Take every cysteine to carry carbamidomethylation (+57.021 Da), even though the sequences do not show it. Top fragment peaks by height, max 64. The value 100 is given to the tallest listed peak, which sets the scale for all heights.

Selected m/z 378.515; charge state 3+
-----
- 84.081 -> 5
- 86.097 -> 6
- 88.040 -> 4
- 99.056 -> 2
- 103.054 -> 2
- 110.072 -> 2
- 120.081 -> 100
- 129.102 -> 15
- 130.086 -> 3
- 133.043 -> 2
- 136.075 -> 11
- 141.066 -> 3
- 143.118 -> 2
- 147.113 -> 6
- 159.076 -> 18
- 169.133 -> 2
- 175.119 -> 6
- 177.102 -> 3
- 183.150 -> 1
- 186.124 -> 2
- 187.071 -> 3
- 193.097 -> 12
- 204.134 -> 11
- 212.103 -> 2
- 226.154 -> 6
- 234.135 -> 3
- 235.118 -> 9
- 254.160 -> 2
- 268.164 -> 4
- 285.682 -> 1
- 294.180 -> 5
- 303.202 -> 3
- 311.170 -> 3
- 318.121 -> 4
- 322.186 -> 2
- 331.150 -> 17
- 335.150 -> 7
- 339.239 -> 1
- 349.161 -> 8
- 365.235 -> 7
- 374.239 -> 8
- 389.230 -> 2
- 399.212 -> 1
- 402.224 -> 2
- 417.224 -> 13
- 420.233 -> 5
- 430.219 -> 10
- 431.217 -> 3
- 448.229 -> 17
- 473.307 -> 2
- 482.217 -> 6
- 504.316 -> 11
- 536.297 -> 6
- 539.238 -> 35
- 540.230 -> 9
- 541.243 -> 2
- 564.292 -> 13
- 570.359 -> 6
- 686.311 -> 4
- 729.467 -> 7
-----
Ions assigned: 110.07 = imm(H) | 120.08 = imm(F) | 133.04 = imm(C(cam)) | 175.12 = y1 | 212.10 = int. PN | 235.12 = b2 | 311.17 = int. PNV | 318.12 = y2-NH3 | 331.15 = b3-H2O | 335.15 = y2 | 349.16 = b3 | 420.23 = a4 | 430.22 = b4-H2O | 448.23 = b4 | 482.22 = y3 | 539.24 = y4 | 686.31 = y5
Peptide candidates: {"HPNVFGFCR": "99%"}
Modified residues: only the fixed ones; Formula: C51H72N16O12S; Share of listed intensity explained: 51%; Bonds covered: 7 of 8; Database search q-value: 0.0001; Protein match: Histidine-rich glycoprotein (HRG, P04196); Position in protein: 211-219
Looks chimeric with: RPYFPVAVGK, charge 3, m/z 378.55; its peaks: 147.11 = y1 | 204.13 = y2 | 254.16 = b2 | 303.20 = y3 | 374.24 = y4 | 417.22 = b3 | 473.31 = y5 | 564.29 = b4 | 570.36 = y6

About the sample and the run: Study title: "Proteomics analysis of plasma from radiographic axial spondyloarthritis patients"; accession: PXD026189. Species: Homo sapiens. Plasma depleted of six abundant proteins (Hu6 affinity cartridge), short SDS-PAGE migration, single band excised, trypsin digestion, label-free LC-MS/MS on Q Exactive HF. Sample conditions: material: depleted plasma; time: baseline; treatment: none (pre-treatment); clinical group: axial spondyloarthritis, non-responder. Enzymatic digestion was performed using trypsin. MS used: Q Exactive HF.